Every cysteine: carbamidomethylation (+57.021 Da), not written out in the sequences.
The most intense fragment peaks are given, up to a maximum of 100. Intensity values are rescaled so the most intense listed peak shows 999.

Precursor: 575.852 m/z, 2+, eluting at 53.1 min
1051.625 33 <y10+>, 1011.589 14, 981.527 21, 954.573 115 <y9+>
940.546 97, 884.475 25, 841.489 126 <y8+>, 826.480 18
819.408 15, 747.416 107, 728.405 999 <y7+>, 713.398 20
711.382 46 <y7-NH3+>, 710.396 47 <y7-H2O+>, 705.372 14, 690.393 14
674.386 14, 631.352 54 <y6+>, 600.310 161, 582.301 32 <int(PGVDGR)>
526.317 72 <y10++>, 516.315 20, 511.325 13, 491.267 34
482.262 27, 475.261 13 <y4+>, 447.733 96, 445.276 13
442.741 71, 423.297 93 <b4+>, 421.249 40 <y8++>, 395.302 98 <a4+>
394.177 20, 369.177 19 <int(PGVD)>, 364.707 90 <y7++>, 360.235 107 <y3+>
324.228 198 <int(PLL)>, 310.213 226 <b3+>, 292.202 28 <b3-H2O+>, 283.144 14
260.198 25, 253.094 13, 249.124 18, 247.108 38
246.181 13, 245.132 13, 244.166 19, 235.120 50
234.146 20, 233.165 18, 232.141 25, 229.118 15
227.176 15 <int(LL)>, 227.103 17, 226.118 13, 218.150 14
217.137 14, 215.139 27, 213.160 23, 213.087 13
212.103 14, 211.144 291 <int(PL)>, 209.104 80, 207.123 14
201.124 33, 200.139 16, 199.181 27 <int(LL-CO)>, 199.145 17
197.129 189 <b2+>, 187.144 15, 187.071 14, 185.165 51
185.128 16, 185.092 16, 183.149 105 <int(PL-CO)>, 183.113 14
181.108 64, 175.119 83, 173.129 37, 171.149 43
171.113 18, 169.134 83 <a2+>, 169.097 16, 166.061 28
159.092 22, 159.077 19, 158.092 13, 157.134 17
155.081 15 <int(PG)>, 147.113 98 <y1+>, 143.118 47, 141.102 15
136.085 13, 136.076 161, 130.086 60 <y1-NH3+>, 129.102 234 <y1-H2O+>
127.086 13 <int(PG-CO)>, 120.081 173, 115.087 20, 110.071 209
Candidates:
#1 VPLLPGVDGRK: very strong
Theoretical neutral mass: 1149.6870 Da
Bond coverage: 8 of 10
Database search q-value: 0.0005
Protein's organism: Dehalobacter restrictus

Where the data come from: Digest: trypsin. Measured on Orbitrap Exploris 480 (HCD).